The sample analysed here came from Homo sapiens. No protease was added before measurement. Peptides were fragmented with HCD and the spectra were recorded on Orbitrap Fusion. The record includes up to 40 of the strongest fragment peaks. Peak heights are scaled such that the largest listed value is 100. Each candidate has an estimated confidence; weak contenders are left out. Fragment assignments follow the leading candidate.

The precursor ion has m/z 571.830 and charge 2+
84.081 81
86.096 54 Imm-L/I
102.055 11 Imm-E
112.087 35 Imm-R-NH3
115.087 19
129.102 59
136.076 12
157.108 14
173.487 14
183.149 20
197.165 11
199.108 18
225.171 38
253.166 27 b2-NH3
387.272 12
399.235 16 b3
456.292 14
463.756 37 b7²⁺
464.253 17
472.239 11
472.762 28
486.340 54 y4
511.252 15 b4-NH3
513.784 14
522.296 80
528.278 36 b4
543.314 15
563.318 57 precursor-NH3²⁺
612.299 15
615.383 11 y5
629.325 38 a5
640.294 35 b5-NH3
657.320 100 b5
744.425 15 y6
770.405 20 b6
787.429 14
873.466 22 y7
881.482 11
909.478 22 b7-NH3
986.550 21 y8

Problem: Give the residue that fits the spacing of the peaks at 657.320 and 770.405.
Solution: Observed 113.085, residue mass 113.084, matched to leucine or isoleucine (L/I).

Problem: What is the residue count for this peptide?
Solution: Residue count: 9.

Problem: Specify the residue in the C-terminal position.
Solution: Valine, i.e. V.

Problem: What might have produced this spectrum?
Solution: RIEEEIRVV - high, 99%